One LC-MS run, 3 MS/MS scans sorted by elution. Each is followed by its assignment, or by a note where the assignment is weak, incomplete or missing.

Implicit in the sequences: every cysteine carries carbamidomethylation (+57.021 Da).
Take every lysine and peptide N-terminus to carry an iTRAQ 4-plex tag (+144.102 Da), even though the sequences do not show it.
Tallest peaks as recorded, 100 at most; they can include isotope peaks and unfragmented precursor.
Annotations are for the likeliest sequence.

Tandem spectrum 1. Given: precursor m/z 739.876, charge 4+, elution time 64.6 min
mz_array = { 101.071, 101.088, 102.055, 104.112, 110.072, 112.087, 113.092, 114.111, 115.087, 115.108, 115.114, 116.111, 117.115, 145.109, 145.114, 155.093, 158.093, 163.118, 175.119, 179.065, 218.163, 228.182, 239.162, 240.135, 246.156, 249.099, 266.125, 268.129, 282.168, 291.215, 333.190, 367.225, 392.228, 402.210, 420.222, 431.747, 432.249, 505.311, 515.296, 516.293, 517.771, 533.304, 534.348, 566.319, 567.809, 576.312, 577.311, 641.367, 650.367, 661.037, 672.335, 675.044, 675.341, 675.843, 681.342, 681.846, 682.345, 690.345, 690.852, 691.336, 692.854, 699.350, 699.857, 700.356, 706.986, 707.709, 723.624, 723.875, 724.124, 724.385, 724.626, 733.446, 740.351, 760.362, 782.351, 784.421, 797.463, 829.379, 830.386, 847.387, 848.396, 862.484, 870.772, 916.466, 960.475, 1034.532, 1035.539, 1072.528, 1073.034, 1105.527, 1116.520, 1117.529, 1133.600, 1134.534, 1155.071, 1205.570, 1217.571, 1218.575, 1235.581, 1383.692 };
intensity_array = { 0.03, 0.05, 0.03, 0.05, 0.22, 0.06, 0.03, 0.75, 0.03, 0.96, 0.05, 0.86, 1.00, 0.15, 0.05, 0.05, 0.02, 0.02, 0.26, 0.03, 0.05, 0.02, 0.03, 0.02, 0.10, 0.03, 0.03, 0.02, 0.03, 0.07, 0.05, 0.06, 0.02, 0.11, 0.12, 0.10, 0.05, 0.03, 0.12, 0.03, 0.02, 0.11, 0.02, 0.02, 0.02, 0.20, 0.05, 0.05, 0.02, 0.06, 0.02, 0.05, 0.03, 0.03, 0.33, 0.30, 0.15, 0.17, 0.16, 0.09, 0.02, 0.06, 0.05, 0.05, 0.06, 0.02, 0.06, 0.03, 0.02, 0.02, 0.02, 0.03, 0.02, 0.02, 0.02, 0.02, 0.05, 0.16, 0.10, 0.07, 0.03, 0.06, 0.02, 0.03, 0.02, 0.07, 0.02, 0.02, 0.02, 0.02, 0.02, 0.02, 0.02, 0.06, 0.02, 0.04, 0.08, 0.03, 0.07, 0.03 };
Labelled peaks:
m/z 175.119: y1 +R
m/z 534.348: y3 +SK
m/z 733.446: y5 +AQ
m/z 367.225: y5^2+
m/z 862.484: y6 +E
m/z 431.747: y6^2+
m/z 1034.532: y8 +GD
m/z 517.771: y8^2+
m/z 1133.600: y9 +V
m/z 1383.692: y11 +SY
m/z 1072.528: y17^2+
m/z 282.168: b1 +H
m/z 566.319: b4 +QGV
m/z 158.093: y1-NH3
m/z 723.624: parent-CH4SO^4+
m/z 516.293: internal QKD
m/z 101.071: immonium Q
m/z 102.055: immonium E
m/z 110.072: immonium H
m/z 112.087: immonium R-NH3
m/z 145.109: intact tag
m/z 114.111: reporter ion
m/z 115.108: reporter ion
m/z 115.114: reporter ion
m/z 116.111: reporter ion
m/z 117.115: reporter ion
m/z 432.249: y6^2+ 13C
m/z 723.875: parent-CH4SO^4+ 13C
m/z 724.124: parent-CH4SO^4+ 13C2
m/z 1035.539: y8 13C
m/z 1073.034: y17^2+ 13C
Shortlist: {"HQGVM[Oxidation]VGMGQKDSYVGDEAQSKR isolated at M+1": "75%", "HQGVMVGM[Oxidation]GQKDSYVGDEAQSKR isolated at M+1": "20%"}
Same sequence; the site is what is uncertain.
Neutral mass: 2955.475 Da (M+1 peak)

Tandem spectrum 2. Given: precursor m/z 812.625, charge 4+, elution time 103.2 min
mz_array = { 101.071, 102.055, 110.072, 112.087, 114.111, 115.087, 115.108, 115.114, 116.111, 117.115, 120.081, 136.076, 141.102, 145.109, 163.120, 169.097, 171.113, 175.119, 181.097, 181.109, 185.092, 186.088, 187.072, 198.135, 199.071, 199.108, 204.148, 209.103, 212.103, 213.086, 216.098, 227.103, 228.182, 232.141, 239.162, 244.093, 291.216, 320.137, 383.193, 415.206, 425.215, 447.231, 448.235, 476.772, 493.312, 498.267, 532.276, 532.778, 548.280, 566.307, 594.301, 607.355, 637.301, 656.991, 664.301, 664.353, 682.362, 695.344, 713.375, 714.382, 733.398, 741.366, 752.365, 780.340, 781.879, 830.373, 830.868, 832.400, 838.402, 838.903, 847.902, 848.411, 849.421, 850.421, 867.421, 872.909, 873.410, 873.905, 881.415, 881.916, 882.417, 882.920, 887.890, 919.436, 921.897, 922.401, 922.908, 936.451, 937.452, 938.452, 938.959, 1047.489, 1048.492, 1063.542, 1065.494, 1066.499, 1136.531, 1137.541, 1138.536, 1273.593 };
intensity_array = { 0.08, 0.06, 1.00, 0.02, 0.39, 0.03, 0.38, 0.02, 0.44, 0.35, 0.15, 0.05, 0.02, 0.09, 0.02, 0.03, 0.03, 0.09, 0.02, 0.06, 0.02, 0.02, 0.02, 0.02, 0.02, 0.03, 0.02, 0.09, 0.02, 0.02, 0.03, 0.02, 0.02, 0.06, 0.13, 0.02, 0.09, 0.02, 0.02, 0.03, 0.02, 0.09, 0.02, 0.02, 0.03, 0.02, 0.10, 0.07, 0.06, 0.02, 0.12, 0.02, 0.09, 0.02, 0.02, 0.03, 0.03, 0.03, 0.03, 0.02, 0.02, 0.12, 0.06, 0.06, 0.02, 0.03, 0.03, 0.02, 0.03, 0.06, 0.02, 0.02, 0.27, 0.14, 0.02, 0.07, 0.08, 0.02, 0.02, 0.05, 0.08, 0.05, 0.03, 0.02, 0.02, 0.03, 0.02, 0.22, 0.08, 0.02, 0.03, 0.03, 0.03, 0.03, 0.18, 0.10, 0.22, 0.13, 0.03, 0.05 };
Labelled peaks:
m/z 175.119: y1 +R
m/z 548.280: y5
m/z 695.344: y6 +F
m/z 752.365: y7 +G
m/z 849.421: y8 +P
m/z 425.215: y8^2+
m/z 936.451: y9 +S
m/z 1065.494: y10 +E
m/z 1136.531: y11 +A
m/z 1273.593: y12 +H
m/z 637.301: y12^2+
m/z 232.141: b1 +S
m/z 447.231: b3 +SQ
m/z 594.301: b4 +F
m/z 741.366: b5 +F
m/z 830.373: b13^2+
m/z 832.400: y8-NH3
m/z 919.436: y9-NH3
m/z 1047.489: y10-H2O
m/z 1063.542: b8-H3PO4
m/z 532.276: b8-H3PO4^2+
m/z 664.301: b10-H2O^2+
m/z 838.402: b14-H3PO4^2+
m/z 881.916: b15-H3PO4^2+
m/z 921.897: b15-H2O^2+
m/z 922.401: b15-NH3^2+
m/z 204.148: a1
m/z 566.307: a4
m/z 713.375: a5
m/z 181.109: internal HA-CO
m/z 185.092: internal PS
m/z 186.088: internal AN
m/z 209.103: internal HA
m/z 216.098: internal SQ
m/z 244.093: internal NE
m/z 101.071: immonium Q
m/z 102.055: immonium E
m/z 110.072: immonium H
m/z 112.087: immonium R-NH3
m/z 120.081: immonium F
m/z 145.109: intact tag
m/z 114.111: reporter ion
m/z 115.108: reporter ion
m/z 115.114: reporter ion
m/z 116.111: reporter ion
m/z 117.115: reporter ion
m/z 448.235: b3 13C
m/z 532.778: b8-H3PO4^2+ 13C
m/z 714.382: a5 13C
m/z 830.868: b13^2+ 13C
m/z 838.903: b14-H3PO4^2+ 13C
m/z 850.421: y8 13C
m/z 882.417: b15-H3PO4^2+ 13C
m/z 882.920: b15-H3PO4^2+ 13C2
m/z 922.908: b15-NH3^2+ 13C
m/z 937.452: y9 13C
m/z 938.452: y9 13C2
m/z 1048.492: y10-H2O 13C
m/z 1066.499: y10 13C
m/z 1137.541: y11 13C
m/z 1138.536: y11 13C2
Shortlist: {"SSQFFPRS[Phospho]PSANENSLHAESPGFSQASR isolated at M+1": "85%", "SSQFFPRS[Phospho]PSANEN[Deamidated]SLHAESPGFSQASR": "5%", "SSQFFPRS[Phospho]PSAN[Deamidated]ENSLHAESPGFSQASR": "5%"}
The extra dalton could be deamidation or an isotope peak.
Calculated mass: 3245.4649 Da | Intensity explained: 83% | Bonds covered: 14 of 27 | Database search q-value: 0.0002 | Neutral mass: 3246.471 Da (M+1 peak) | Residues whose order the peaks leave open: S2-Q3, P6-E13, N14-L16, S24-S27

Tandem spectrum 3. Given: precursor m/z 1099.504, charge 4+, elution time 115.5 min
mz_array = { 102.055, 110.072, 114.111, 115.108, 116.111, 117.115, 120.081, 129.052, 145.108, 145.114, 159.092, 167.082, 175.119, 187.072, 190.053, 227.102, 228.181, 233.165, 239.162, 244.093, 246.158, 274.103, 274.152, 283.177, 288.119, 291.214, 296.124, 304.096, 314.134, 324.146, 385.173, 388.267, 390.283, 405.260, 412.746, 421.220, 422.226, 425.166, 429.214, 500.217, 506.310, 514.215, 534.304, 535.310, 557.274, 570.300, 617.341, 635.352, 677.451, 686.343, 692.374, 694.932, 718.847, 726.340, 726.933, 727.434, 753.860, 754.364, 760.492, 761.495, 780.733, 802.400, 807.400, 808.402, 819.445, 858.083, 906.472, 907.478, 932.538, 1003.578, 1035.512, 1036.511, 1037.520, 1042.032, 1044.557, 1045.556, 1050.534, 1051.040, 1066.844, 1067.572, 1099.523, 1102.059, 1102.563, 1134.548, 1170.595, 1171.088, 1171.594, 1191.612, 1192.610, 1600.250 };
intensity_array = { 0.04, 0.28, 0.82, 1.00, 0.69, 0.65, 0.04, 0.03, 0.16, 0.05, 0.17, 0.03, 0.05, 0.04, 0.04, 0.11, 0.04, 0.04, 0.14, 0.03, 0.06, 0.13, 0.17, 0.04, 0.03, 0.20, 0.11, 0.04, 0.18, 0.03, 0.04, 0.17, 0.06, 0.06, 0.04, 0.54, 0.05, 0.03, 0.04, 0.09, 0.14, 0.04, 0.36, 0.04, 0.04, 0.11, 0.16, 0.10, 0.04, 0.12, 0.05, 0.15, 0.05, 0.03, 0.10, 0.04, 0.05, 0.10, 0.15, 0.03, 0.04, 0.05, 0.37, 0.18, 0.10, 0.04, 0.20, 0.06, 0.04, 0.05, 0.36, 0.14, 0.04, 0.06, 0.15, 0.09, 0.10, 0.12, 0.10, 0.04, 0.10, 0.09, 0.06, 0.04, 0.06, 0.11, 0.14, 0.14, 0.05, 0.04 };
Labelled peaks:
m/z 291.214: y1 +K
m/z 405.260: y2 +N
m/z 677.451: y3 +K
m/z 412.746: y4^2+ +M[Oxidation]
m/z 1067.572: y7 +AGD
m/z 726.933: y9^2+ +KL
m/z 274.152: b1 +E
m/z 421.220: b2 +F
m/z 534.304: b3 +I
m/z 635.352: b4 +T
m/z 692.374: b5 +G
m/z 807.400: b6 +D
m/z 906.472: b7 +V
m/z 1035.512: b8 +E
m/z 760.492: y4-CH4SO
m/z 932.538: y6-CH4SO
m/z 1003.578: y7-CH4SO
m/z 694.932: y9-CH4SO^2+
m/z 1134.548: y16-NH3^2+
m/z 617.341: b4-H2O
m/z 246.158: a1
m/z 506.310: a3
m/z 187.072: internal DA
m/z 227.102: internal EP
m/z 244.093: internal EN
m/z 274.103: internal TGD
m/z 288.119: internal TDA
m/z 296.124: internal PTD-H2O
m/z 314.134: internal PTD
m/z 324.146: internal WH
m/z 385.173: internal PTDA
m/z 514.215: internal PTDAE
m/z 102.055: immonium E
m/z 110.072: immonium H
m/z 120.081: immonium F
m/z 159.092: immonium W
m/z 145.108: intact tag
m/z 114.111: reporter ion
m/z 115.108: reporter ion
m/z 116.111: reporter ion
m/z 117.115: reporter ion
m/z 422.226: b2 13C
m/z 535.310: b3 13C
m/z 727.434: y9^2+ 13C
m/z 761.495: y4-CH4SO 13C
m/z 808.402: b6 13C
m/z 907.478: b7 13C
m/z 1036.511: b8 13C
m/z 1037.520: b8 13C2
Shortlist: {"EFITGDVEPTDAES[Phospho]AWHSENEEEDKLAGDM[Oxidation]KNK isolated at M+1": "30%", "EFITGDVEPTDAESAWHS[Phospho]ENEEEDKLAGDM[Oxidation]KNK isolated at M+1": "30%", "EFITGDVEPT[Phospho]DAESAWHSENEEEDKLAGDM[Oxidation]KNK isolated at M+1": "15%", "EFITGDVEPT[Phospho]DAESAWHSEN[Deamidated]EEEDKLAGDM[Oxidation]KNK": "15%"}
Neutral mass: 4393.987 Da (M+1 peak)

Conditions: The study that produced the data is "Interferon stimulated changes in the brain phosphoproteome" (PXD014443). Sample organism: Mus musculus. The sample: material: primary astrocytes; extract: singly phosphorylated peptides; fraction: 2. Digestion of the proteins employed trypsin. The spectra were recorded on Q Exactive.